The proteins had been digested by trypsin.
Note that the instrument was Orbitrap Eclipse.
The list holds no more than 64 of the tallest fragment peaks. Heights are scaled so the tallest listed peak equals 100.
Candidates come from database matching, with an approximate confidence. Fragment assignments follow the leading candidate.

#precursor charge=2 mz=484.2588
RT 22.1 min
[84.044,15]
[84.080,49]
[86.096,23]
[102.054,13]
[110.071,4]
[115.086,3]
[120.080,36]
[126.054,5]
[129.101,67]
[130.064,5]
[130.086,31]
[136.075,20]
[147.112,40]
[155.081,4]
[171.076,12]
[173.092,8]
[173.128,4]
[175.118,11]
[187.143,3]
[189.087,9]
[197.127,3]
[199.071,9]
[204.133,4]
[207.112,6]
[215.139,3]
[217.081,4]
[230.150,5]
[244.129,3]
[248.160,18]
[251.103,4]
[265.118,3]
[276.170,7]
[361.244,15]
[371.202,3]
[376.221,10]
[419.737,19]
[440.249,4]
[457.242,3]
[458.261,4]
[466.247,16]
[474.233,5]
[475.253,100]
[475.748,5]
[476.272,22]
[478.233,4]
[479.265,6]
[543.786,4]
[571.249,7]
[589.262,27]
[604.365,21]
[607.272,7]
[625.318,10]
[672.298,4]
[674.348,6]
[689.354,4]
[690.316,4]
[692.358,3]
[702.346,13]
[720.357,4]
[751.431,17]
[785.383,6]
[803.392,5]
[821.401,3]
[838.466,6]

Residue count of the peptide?
Peptide length = 8 residues.

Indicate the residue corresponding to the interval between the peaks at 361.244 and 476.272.
Observed difference: 115.028. Matching residue: aspartate (D). Residue mass: 115.027.

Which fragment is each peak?
84.044 immonium E-H2O, 84.080 immonium K-NH3, 86.096 immonium L/I, 102.054 a1, 120.080 immonium F, 129.101 y1-H2O, 130.086 y1-NH3, 147.112 y1, 187.143 internal-LT-CO, 189.087 a2, 197.127 internal-LT-H2O, 199.071 b2-H2O, 215.139 internal-LT, 217.081 b2, 230.150 y2-H2O, 244.129 internal-KD, 248.160 y2, 276.170 internal-FK, 361.244 y3, 376.221 y6(2+), 419.737 y7(2+), 458.261 y4-H2O, 474.233 b4-H2O, 475.253 parent-H2O(2+), 475.748 parent-NH3(2+), 476.272 y4, 478.233 internal-SFKD, 589.262 b5-H2O, 604.365 y5, 607.272 b5, 692.358 a6, 702.346 b6-H2O, 720.357 b6, 751.431 y6, 803.392 b7-H2O, 821.401 b7, 838.466 y7

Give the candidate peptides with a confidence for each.
ESFKDLTK (prob. 0.99)

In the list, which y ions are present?
y1, y2, y3, y4, y5, y6 and y7.